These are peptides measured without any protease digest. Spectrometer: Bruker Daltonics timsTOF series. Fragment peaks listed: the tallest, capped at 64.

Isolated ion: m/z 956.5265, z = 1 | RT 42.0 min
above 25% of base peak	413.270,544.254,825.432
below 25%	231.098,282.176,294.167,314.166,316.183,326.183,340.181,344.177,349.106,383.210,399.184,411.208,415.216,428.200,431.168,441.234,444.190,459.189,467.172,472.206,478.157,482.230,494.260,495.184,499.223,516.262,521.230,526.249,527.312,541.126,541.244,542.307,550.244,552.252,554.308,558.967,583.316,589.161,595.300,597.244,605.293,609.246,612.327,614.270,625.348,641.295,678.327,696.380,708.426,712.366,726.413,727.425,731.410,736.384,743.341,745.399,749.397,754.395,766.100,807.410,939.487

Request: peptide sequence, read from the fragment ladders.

Neutral mass 955.519 Da (precursor m/z 956.5265, 1+).

Start at 19.018 (water plus a proton) and follow the y series from the C-terminus:
y? 413.270: +394.252 = a gap that this step does not resolve
y? 542.307: +129.037 = E
y? 726.413: +184.106 = maybe A + L/I; order not shown
Gap from the last y ion to MH+: 230.11 = maybe M + V; order not shown

b ladder (N-terminus first), start = proton (1.007):
b2 231.098: +230.091 = maybe E + T, or M + V; order not shown
b3 344.177: +113.079 = L/I
b4 415.216: +71.039 = A
b5 544.254: +129.038 = E
b6 641.295: +97.041 = P
b7 754.395: +113.100 = L/I
b8 825.432: +71.037 = A
Whole peptide (MH+, less water) minus the last b ion: 113.08 = L/I

Result: (230.091 Da)LAEPLAL, incomplete where a mass is shown. Any L could be I.

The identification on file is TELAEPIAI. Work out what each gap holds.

230.091: TE, 230.090 by calculation
Total: 955.523 Da calculated, 955.519 Da from the precursor.

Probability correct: 0.99
Assigned peaks:
413.270 → y4
825.432 → b8
544.254 → b5
542.307 → y5
754.395 → b7
415.216 → b4
526.249 → b5-H2O
641.295 → b6
314.166 → int. ELA
340.181 → int. EPI
726.413 → y7
736.384 → b7-H2O
807.410 → b8-H2O
344.177 → b3
231.098 → b2
316.183 → a3
939.487 → precursor-NH3
516.262 → a5
282.176 → int. PIA
708.426 → y7-H2O